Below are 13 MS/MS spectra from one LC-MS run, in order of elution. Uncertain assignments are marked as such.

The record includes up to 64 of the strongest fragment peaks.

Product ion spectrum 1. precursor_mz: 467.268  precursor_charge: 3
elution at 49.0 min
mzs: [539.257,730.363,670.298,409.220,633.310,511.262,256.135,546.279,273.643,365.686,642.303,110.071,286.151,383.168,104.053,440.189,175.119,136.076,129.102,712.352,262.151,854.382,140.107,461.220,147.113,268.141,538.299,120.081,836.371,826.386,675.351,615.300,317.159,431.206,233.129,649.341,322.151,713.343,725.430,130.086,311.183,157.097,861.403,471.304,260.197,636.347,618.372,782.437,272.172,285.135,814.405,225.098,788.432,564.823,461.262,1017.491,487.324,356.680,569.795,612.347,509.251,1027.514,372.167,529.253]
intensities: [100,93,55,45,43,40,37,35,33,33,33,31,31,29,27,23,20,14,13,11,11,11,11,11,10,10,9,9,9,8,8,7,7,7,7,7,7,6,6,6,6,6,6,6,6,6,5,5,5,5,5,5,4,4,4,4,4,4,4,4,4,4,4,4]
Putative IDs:
- SK(+56.03)REQEVNILK (confidence 40%)
Annotation: 147.11 y1, 260.20 y2, 487.32 y4, 564.82 y9 2+, 814.41 b6, 1027.51 b8, 129.10 y1-H2O, 130.09 y1-NH3, 461.26 parent-H2O 3+

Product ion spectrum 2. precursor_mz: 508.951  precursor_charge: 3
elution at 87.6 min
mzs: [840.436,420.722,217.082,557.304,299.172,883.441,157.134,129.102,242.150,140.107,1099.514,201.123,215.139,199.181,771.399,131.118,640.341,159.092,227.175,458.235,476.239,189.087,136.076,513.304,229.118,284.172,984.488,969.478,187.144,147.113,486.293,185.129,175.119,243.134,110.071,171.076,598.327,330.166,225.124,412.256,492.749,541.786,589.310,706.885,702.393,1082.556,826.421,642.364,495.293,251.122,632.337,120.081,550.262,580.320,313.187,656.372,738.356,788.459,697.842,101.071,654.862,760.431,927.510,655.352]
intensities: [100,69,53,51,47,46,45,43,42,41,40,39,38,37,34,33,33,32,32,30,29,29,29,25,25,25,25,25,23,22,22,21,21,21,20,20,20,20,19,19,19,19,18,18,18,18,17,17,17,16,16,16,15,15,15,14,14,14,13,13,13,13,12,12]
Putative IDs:
- NK(+56.03)ITLQDVVSHSK (confidence 85%)
Annotation: 147.11 y1, 458.24 y4, 557.30 y5, 656.37 y6, 771.40 y7, 299.17 b2, 412.26 b3, 513.30 b4, 129.10 y1-H2O, 495.29 b4-H2O, 101.07 imm(Q), 110.07 imm(H)

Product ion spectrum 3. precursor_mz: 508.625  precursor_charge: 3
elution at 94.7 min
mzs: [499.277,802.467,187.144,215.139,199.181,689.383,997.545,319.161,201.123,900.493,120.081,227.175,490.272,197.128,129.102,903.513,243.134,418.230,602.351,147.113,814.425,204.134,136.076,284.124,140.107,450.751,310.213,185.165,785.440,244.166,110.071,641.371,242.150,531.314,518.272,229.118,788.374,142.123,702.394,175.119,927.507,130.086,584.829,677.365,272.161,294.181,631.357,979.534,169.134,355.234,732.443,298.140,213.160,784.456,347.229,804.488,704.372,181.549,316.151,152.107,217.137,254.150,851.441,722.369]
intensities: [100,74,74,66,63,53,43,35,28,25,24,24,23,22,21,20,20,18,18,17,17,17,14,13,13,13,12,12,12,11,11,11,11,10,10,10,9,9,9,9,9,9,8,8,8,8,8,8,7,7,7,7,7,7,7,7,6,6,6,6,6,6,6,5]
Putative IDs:
- LEILQIHTK(+56.03)NMK (confidence 80%)
Annotation: 147.11 y1, 677.37 y5, 814.43 y6, 927.51 y7, 584.83 y9 2+, 641.37 y10 2+, 243.13 b2, 689.38 b11 2+, 129.10 y1-H2O, 130.09 y1-NH3, 215.14 a2, 110.07 imm(H)

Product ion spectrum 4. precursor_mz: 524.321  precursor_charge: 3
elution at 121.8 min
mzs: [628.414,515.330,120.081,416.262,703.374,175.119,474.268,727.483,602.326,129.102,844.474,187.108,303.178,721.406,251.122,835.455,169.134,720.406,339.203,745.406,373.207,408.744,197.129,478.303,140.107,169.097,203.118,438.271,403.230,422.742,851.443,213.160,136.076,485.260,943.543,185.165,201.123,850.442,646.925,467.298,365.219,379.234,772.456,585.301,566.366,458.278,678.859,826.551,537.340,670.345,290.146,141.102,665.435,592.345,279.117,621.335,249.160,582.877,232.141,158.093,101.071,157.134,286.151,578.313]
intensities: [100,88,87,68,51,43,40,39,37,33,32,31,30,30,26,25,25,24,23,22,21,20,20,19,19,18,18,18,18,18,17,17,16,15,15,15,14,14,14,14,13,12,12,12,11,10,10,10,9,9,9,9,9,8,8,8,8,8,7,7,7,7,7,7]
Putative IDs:
- FMKPGK(+56.03)VVLVLAGR (confidence 90%)
Annotation: 175.12 y1, 232.14 y2, 303.18 y3, 416.26 y4, 515.33 y5, 628.41 y6, 727.48 y7, 826.55 y8, 582.88 y11 2+, 646.93 y12 2+, 279.12 b2, 745.41 b6, 373.21 b6 2+, 844.47 b7, 422.74 b7 2+, 943.54 b8, 158.09 y1-NH3, 286.15 y3-NH3, 251.12 a2, 185.17 internal VL-CO, 213.16 internal VL, 339.20 internal PGK(+56.03), 438.27 internal PGK(+56.03)V, 467.30 internal KPGK(+56.03), 537.34 internal PGK(+56.03)VV, 120.08 imm(F)

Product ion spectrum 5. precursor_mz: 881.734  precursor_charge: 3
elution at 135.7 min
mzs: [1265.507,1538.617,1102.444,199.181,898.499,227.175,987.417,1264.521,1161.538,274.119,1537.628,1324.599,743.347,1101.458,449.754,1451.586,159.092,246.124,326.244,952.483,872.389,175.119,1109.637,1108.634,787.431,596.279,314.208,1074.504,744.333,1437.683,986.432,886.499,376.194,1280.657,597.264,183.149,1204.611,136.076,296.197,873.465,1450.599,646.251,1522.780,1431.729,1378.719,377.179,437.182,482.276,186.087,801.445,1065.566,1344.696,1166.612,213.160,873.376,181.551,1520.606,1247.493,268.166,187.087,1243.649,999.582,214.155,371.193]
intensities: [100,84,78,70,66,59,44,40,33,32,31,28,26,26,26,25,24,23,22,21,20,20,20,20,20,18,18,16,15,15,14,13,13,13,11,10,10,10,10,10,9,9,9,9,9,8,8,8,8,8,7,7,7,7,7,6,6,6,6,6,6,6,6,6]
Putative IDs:
- AADC(+57.02)EVEQWDSDEPIPAK(+56.03)ELER (confidence 40%)
Annotation: 175.12 y1, 801.45 y6, 898.50 y7, 449.75 y7 2+, 1108.63 y9, 646.25 b6, 159.09 imm(W), 1109.64 y9 13C

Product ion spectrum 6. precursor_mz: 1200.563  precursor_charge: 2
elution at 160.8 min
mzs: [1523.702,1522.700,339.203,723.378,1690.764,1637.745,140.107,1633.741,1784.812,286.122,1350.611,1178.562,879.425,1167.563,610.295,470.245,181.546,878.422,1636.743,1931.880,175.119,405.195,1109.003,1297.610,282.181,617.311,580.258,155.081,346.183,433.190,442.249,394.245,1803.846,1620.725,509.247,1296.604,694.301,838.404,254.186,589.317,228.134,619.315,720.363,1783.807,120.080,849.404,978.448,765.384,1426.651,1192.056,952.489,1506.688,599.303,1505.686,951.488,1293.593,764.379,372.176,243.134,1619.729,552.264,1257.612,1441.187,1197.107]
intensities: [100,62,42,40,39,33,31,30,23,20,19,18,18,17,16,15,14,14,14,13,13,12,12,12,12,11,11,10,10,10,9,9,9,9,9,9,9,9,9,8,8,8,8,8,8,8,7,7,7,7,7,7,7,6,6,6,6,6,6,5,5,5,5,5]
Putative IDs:
- K(+56.03)PGMFFNPEESELDLTYGNR (confidence 90%)
Annotation: 175.12 y1, 346.18 y3, 509.25 y4, 610.30 y5, 723.38 y6, 838.40 y7, 951.49 y8, 1167.56 y10, 1296.60 y11, 1522.70 y13, 1636.74 y14, 1783.81 y15, 282.18 b2, 339.20 b3, 470.25 b4, 617.31 b5, 764.38 b6, 878.42 b7, 1505.69 y13-NH3, 1619.73 y14-NH3, 599.30 b5-H2O, 254.19 a2, 442.25 a4, 589.32 a5, 1192.06 parent-NH3 2+, 286.12 internal PGM, 433.19 internal PGMF, 580.26 internal PGMFF, 694.30 internal PGMFFN, 120.08 imm(F), 952.49 y8 13C, 1297.61 y11 13C, 1506.69 y13-NH3 13C, 1523.70 y13 13C, 1620.73 y14-NH3 13C

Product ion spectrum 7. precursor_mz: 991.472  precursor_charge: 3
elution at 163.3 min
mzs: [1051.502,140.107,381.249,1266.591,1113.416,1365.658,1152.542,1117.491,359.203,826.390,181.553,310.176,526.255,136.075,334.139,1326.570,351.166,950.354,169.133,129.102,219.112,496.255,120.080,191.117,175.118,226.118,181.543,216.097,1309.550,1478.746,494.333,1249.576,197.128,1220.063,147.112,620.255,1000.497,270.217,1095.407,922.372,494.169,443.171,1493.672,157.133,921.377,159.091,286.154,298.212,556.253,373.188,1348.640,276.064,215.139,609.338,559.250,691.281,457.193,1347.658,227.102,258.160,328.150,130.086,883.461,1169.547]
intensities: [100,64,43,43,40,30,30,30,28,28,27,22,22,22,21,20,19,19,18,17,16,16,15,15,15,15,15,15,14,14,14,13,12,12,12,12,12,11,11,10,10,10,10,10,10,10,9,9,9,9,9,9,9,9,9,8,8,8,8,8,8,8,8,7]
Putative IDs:
- AFDC(+57.02)PETEYPVK(+56.03)IVNTPQGC(+57.02)LWYK isolated at M+1 (confidence 90%)
Annotation: 147.11 y1, 310.18 y2, 496.26 y3, 609.34 y4, 826.39 y6, 1051.50 y8, 526.26 y8 2+, 1152.54 y9, 1266.59 y10, 1365.66 y11, 1478.75 y12, 219.11 b2, 334.14 b3, 494.17 b4, 950.35 b8, 1113.42 b9, 1493.67 b12, 129.10 y1-H2O, 130.09 y1-NH3, 1249.58 y10-NH3, 1347.66 y11-H2O, 1348.64 y11-NH3, 1095.41 b9-H2O, 191.12 a2, 169.13 internal PV-CO, 197.13 internal PV, 216.10 internal NT, 226.12 internal PQ, 227.10 internal PE, 270.22 internal K(+56.03)I-CO, 276.06 internal DC(+57.02), 298.21 internal K(+56.03)I, 328.15 internal PET, 381.25 internal PVK(+56.03), 443.17 internal PQGC(+57.02), 457.19 internal PETE, 494.33 internal PVK(+56.03)I, 556.25 internal PQGC(+57.02)L, 620.26 internal PETEY, 120.08 imm(F), 136.08 imm(Y), 159.09 imm(W)

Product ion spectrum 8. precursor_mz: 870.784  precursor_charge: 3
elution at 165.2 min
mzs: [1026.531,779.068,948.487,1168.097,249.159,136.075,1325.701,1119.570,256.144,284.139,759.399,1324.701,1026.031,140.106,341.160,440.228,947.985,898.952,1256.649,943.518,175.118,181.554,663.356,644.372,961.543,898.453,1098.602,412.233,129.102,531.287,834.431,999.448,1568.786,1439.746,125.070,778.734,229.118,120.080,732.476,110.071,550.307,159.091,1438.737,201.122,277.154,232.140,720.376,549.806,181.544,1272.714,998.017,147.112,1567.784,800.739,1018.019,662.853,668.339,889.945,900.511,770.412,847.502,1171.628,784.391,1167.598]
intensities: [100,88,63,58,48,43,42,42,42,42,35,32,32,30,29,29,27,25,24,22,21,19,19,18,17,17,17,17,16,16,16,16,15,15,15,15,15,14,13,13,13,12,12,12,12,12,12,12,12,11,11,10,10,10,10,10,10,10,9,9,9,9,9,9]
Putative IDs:
- LYPWGVVEVENPEHNDFLK(+56.03)LR (confidence 75%)
Annotation: 175.12 y1, 732.48 y5, 847.50 y6, 961.54 y7, 1098.60 y8, 549.81 y8 2+, 1324.70 y10, 662.85 y10 2+, 1438.74 y11, 1567.78 y12, 784.39 y12 2+, 898.45 y14 2+, 947.99 y15 2+, 1026.03 y17 2+, 1167.60 y19 2+, 778.73 y19 3+, 277.15 b2, 889.95 y14-NH3 2+, 249.16 a2, 341.16 internal PWG, 440.23 internal PWGV, 668.34 internal PWGVVE, 110.07 imm(H), 120.08 imm(F), 136.08 imm(Y), 159.09 imm(W), 550.31 y8 2+ 13C, 898.95 y14 2+ 13C, 1325.70 y10 13C, 1439.75 y11 13C, 1568.79 y12 13C

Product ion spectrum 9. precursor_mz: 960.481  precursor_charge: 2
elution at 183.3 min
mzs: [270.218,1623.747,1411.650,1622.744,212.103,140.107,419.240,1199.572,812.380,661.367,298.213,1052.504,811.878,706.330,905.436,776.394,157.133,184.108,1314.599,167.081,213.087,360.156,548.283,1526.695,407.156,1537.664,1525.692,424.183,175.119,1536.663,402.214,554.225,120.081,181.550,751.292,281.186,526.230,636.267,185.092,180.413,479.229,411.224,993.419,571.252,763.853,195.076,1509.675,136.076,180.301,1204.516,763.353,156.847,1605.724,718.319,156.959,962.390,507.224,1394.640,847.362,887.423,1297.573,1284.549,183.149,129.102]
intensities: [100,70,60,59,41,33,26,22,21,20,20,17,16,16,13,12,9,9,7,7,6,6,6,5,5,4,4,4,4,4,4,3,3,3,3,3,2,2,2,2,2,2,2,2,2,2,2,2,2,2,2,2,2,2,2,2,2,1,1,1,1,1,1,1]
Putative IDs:
- K(+56.03)IPNPDFFEDLEPFR (confidence 90%)
Annotation: 175.12 y1, 419.24 y3, 548.28 y4, 661.37 y5, 776.39 y6, 905.44 y7, 1052.50 y8, 1199.57 y9, 1314.60 y10, 1411.65 y11, 706.33 y11 2+, 1525.69 y12, 763.35 y12 2+, 1622.74 y13, 811.88 y13 2+, 298.21 b2, 402.21 y3-NH3, 887.42 y7-H2O, 1297.57 y10-NH3, 1605.72 y13-NH3, 281.19 b2-NH3, 157.13 a1, 270.22 a2, 184.11 internal PN-CO, 185.09 internal PD-CO, 212.10 internal PN, 213.09 internal PD, 360.16 internal PDF, 424.18 internal FFE, 507.22 internal PDFF, 571.25 internal PNPDF, 636.27 internal PDFFE, 718.32 internal PNPDFF, 751.29 internal PDFFED, 120.08 imm(F), 763.85 y12 2+ 13C, 812.38 y13 2+ 13C, 1526.70 y12 13C, 1623.75 y13 13C

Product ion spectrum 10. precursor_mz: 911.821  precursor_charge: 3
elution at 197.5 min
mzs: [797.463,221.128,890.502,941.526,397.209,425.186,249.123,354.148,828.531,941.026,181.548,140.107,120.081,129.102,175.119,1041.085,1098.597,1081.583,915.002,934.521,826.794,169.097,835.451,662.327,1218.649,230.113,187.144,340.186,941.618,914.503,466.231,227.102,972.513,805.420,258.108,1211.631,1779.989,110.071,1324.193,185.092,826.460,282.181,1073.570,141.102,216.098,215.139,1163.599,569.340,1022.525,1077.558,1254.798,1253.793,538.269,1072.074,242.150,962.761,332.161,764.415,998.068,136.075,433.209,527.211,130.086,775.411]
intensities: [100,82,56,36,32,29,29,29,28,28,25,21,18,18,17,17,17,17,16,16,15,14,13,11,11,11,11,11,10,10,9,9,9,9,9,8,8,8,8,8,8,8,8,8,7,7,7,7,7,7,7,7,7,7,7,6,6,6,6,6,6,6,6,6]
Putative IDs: no reliable match

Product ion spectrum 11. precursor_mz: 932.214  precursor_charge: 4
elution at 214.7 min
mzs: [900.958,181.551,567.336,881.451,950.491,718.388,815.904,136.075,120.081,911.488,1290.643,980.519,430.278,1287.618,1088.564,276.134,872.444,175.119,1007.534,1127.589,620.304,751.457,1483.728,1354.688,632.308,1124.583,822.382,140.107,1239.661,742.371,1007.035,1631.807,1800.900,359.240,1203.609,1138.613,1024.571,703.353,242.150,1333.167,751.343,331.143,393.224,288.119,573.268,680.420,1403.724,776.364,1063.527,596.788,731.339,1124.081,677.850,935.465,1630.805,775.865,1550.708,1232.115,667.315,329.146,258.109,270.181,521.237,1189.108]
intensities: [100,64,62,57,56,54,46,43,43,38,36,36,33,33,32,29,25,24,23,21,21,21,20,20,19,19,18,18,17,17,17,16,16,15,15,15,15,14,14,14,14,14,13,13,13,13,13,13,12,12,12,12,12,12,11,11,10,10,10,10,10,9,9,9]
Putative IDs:
- FQSSAVMALQEASEAYLVGLFEDTNLC(+57.02)AIHAK(+56.03)R (confidence 90%)
Annotation: 175.12 y1, 359.24 y2, 430.28 y3, 567.34 y4, 680.42 y5, 751.46 y6, 911.49 y7, 1024.57 y8, 1138.61 y9, 1239.66 y10, 1354.69 y11, 677.85 y11 2+, 1483.73 y12, 742.37 y12 2+, 1630.81 y13, 815.90 y13 2+, 872.44 y14 2+, 1800.90 y15, 900.96 y15 2+, 950.49 y16 2+, 1007.04 y17 2+, 1088.56 y18 2+, 1124.08 y19 2+, 1232.12 y21 2+, 276.13 b2, 521.24 b5, 620.30 b6, 751.34 b7, 822.38 b8, 935.47 b9, 1063.53 b10, 1550.71 b15, 242.15 internal LQ, 258.11 internal QE, 270.18 internal LVG, 288.12 internal EAS, 329.15 internal QEA, 393.22 internal HAK(+56.03), 120.08 imm(F), 136.08 imm(Y), 1007.53 y17 2+ 13C, 1124.58 y19 2+ 13C, 1631.81 y13 13C

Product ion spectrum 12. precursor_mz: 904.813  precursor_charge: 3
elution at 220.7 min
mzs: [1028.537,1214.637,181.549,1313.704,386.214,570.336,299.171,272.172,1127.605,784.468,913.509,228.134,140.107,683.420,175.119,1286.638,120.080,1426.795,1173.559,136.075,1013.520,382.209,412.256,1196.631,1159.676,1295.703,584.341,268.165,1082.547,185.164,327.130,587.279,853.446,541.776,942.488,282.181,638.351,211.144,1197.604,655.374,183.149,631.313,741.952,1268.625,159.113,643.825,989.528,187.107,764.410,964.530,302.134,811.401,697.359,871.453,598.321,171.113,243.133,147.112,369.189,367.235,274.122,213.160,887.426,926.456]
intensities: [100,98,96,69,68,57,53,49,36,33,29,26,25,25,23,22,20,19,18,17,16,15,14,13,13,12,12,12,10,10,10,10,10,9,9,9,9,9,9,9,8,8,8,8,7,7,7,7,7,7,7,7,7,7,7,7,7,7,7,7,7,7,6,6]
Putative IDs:
- INALTAASEAAC(+57.02)LIVSVDETIK(+56.03)NPR (confidence 90%)
Annotation: 175.12 y1, 272.17 y2, 386.21 y3, 570.34 y4, 683.42 y5, 784.47 y6, 913.51 y7, 1028.54 y8, 1127.61 y9, 1214.64 y10, 1313.70 y11, 1426.80 y12, 228.13 b2, 299.17 b3, 412.26 b4, 584.34 b6, 655.37 b7, 871.45 b9, 942.49 b10, 1013.52 b11, 1173.56 b12, 1286.64 b13, 369.19 y3-NH3, 1196.63 y10-H2O, 1197.60 y10-NH3, 1295.70 y11-H2O, 638.35 b7-NH3, 853.45 b9-H2O, 1268.63 b13-H2O, 159.11 internal VS-CO, 185.16 internal IV-CO, 187.11 internal VS, 213.16 internal IV, 274.12 internal C(+57.02)L, 302.13 internal SVD

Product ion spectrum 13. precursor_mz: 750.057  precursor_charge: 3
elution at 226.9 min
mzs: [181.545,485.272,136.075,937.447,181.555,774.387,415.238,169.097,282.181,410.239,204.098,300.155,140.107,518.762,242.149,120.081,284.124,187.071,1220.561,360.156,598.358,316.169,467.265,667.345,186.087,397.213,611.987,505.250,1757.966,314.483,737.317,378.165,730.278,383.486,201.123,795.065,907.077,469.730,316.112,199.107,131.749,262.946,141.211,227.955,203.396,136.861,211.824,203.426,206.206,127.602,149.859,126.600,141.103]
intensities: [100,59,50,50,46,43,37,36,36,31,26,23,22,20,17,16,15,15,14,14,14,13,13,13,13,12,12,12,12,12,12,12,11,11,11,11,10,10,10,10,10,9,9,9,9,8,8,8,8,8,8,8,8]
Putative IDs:
- K(+56.03)MVPDFYVDSIADLLPALQG (confidence 35%)
Annotation: 204.10 y2, 485.27 y5, 598.36 y6, 316.17 b2, 415.24 b3, 774.39 b6, 937.45 b7, 518.76 b8 2+, 186.09 y2-H2O, 187.07 y2-NH3, 300.16 y3-NH3, 1220.56 b10-H2O, 282.18 internal LPA, 360.16 internal PDF, 378.17 internal YVD, 410.24 internal PALQ, 737.32 internal PDFYVD, 120.08 imm(F), 136.08 imm(Y)

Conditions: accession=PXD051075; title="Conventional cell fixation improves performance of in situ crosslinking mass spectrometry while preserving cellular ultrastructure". Species listed for the study: Escherichia coli and Homo sapiens. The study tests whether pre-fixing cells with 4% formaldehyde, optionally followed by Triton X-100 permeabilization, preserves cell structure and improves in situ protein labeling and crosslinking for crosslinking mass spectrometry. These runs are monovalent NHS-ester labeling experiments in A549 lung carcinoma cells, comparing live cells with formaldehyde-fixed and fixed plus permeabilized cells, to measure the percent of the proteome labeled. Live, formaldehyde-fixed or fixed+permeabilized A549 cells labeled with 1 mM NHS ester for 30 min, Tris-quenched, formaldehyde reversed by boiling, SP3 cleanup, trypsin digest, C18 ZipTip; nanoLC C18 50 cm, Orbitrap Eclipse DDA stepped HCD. The sample: strain: A549; material: cells; treatment: no fixation; dose: 1 mM labeling reagent; time: 30 min labeling; medium: Ham's F-12K with 10% FBS. For digestion, trypsin was used. Instrument used: Orbitrap Eclipse. Fragmentation used: HCD.